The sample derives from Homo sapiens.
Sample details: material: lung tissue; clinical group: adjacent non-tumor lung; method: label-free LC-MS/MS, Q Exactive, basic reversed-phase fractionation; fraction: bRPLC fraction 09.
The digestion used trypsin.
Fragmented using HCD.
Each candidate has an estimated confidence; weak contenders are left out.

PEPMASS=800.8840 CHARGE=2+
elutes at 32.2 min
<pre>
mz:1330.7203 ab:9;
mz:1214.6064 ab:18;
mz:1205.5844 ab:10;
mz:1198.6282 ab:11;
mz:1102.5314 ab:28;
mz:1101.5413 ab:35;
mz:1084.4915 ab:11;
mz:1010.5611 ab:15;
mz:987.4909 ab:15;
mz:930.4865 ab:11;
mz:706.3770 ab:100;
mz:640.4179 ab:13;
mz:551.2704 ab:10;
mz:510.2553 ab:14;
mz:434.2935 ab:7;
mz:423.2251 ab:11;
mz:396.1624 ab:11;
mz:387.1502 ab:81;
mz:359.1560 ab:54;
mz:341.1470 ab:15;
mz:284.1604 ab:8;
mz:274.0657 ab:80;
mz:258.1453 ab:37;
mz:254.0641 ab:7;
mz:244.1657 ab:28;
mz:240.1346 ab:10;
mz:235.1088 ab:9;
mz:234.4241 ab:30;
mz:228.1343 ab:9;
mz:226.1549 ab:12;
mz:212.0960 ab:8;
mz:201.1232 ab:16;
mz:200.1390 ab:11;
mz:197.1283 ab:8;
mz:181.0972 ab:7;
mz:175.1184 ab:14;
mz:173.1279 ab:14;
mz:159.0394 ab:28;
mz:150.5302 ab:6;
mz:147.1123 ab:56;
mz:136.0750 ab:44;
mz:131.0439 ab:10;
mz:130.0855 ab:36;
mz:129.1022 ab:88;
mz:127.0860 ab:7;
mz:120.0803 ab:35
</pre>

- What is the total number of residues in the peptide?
  Residue count: 14.

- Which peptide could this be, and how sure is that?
  #1 [Carbamyl]-DDILNGSHPVSFEK, probability 99%

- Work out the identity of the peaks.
  706.38: y6, 129.10: y1-H2O, 387.15: b3, 274.07: b2, 147.11: y1, 359.16: a3, 258.15: y2-H2O, 130.09: y1-NH3, 120.08: imm. F, 1101.54: y10, 159.04: b1, 1214.61: y11, 987.49: y9, 510.26: y4, 396.16: internal NGSH, 200.14: internal LN-CO, 423.23: y3, 1084.49: y10-NH3, 131.04: a1, 551.27: y10++, 235.11: internal SF, 228.13: internal LN, 284.16: internal PVS, 197.13: internal PV

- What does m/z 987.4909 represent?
  The ion y9 gives the peak at m/z 987.4909; it corresponds to the last 9 residues (GSHPVSFEK), charge 1+.